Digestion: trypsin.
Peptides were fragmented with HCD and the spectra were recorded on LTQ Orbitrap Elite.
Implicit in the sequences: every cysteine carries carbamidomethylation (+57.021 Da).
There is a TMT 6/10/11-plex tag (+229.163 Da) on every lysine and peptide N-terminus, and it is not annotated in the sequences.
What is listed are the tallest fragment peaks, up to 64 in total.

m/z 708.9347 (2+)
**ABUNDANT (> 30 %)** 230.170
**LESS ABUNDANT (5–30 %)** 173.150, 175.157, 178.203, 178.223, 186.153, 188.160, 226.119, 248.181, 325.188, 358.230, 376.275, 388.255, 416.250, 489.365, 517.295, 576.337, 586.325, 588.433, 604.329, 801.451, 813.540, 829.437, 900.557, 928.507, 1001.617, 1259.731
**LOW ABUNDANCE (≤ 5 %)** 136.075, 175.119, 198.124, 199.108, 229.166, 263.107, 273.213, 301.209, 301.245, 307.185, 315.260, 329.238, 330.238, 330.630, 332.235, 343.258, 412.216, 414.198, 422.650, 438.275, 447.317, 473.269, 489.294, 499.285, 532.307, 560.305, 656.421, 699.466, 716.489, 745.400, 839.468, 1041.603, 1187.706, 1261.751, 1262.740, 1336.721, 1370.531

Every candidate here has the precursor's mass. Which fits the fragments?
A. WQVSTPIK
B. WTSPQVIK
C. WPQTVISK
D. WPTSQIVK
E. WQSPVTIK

Best fit: B

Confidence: 99%
Assigned peaks: y1 +K at 376.275, y2 +I at 489.365, y3 +V at 588.433, y4 +Q at 716.489, y5 +P at 813.540, y6 +S at 900.557, y7 +T at 1001.617, b1 +W at 416.250, b2 +T at 517.295, b3 +S at 604.329, b5 +PQ at 829.437, b6 +V at 928.507, b7 +I at 1041.603, y4-NH3 at 699.466, b2-H2O at 499.285, b3-H2O at 586.325, a1 at 388.255, a2 at 489.294, a3 at 576.337, a5 at 801.451, int. PQ-CO at 198.124, int. PQ at 226.119, int. PQV at 325.188, int. SPQV at 412.216, int. TSPQ at 414.198, int. PQVI at 438.275, whole tag at 230.170